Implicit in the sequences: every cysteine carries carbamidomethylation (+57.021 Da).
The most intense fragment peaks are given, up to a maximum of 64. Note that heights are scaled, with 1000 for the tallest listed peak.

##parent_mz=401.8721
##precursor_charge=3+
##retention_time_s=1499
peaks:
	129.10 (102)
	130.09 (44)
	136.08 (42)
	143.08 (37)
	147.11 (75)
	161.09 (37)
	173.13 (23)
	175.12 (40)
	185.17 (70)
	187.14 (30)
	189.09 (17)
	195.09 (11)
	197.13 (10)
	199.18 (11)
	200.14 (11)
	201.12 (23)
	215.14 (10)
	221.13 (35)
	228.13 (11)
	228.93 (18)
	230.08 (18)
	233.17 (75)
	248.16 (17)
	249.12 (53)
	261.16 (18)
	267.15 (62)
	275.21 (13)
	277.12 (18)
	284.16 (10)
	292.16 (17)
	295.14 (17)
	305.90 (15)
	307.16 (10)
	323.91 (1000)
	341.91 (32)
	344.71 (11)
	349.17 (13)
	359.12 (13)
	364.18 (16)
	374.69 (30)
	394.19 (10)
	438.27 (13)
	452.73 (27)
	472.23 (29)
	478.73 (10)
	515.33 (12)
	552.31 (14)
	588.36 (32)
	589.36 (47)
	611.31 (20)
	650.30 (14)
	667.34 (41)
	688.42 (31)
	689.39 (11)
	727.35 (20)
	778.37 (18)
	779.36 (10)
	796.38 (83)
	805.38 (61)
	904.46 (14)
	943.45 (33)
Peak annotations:
147.11 y1
275.21 y2
438.27 y3
552.31 y4
667.34 y5
796.38 y6
943.45 y7
472.23 y7++
364.18 y8+++
261.16 b2
129.10 y1-H2O
130.09 y1-NH3
650.30 y5-NH3
778.37 y6-H2O
779.36 y6-NH3
233.17 a2
136.08 imm Y
Putative peptide: LFFEDNYKK, probability 90%
Elemental formula: C58H82N12O16 | Monoisotopic mass: 1202.5972 Da | Bonds covered: 8 of 8 | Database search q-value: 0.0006 | Order not shown by the fragments: none

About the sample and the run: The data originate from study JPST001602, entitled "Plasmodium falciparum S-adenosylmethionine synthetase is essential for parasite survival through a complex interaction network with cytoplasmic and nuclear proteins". Biotin labelling (50 µM); streptavidin bead enrichment; SP3 tryptic digestion; nanoLC on HSS-T3 C18 with a 40-min gradient; Orbitrap Exploris 480 positive-mode DDA Top10; label-free quantification in MaxQuant; three technical replicates. Conditions of this sample: organism: Plasmodium falciparum; strain: NF54; extract: streptavidin pull-down of biotinylated proteins; method: nanoLC-MS/MS Orbitrap Exploris 480 DDA positive mode. Enzyme used for proteolysis: trypsin. MS2 fragmentation method: HCD.